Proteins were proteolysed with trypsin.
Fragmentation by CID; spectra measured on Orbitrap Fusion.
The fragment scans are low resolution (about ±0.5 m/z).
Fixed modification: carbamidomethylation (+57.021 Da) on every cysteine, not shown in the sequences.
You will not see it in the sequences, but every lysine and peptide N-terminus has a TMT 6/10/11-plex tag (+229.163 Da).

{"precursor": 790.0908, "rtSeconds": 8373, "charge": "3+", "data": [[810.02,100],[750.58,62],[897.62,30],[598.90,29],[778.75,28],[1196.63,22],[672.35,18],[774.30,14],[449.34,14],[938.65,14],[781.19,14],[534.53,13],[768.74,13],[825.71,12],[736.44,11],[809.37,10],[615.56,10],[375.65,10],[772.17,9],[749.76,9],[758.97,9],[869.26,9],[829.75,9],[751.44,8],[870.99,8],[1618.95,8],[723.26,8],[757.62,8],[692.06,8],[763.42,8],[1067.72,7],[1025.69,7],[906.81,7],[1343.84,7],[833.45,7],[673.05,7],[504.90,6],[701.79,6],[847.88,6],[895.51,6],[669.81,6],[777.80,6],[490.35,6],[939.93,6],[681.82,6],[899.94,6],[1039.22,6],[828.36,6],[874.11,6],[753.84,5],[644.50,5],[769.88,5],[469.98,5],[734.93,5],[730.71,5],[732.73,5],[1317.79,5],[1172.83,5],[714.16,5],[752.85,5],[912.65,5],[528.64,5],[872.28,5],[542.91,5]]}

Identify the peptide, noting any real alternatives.
SPNSPIIEEFQFPYNK, probability 0.99

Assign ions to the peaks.
- y5++, 449.34
- y2, 490.35
- b8++, 534.53
- b9++, 598.90
- b4, 615.56
- b10++, 672.35
- b11++, 736.44
- y4, 750.58
- y4 iso1, 751.44
- b12++, 810.02
- b6, 825.71
- y5, 897.62
- b7, 938.65
- y6, 1025.69
- b8, 1067.72
- y7, 1172.83
- b9, 1196.63
- b10, 1343.84
- b12, 1618.95

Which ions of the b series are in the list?
b4, b6, b7, b8, b9, b10, b11 and b12.

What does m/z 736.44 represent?
Peak m/z 736.44 -> b11++: the first 11 residues (SPNSPIIEEFQ), charge 2+.